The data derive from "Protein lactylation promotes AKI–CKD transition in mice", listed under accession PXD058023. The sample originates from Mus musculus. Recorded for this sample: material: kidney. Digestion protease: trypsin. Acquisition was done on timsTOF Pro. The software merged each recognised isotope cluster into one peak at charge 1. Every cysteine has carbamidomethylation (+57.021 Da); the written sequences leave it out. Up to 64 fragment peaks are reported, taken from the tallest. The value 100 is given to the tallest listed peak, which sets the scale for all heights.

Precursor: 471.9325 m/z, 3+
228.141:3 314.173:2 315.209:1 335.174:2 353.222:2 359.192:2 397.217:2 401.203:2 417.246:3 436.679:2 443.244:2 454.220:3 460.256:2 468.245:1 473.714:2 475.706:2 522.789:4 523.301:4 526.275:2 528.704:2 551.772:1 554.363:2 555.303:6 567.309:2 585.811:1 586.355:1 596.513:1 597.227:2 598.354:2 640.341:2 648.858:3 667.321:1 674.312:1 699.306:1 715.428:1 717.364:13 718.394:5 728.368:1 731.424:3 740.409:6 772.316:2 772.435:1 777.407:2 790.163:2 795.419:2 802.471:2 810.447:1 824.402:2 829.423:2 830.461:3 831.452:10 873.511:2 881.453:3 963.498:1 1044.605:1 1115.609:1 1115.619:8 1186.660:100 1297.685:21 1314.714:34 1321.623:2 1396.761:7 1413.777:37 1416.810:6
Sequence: VQAAK(+86.04)LYHELR (90%)
Formula: C64H104N18O18 | Matched intensity: 64% | Bonds covered: 7 of 10 | Taxon: Mus musculus
Annotation: 417.246 is y3, 717.364 is y5, 359.192 is y5(2+), 830.461 is y6, 522.789 is y7(2+), 1115.619 is y8, 1186.660 is y9, 1314.714 is y10, 1297.685 is y10-NH3, 648.858 is y10-H2O(2+), 567.309 is b5-NH3, 1413.777 is p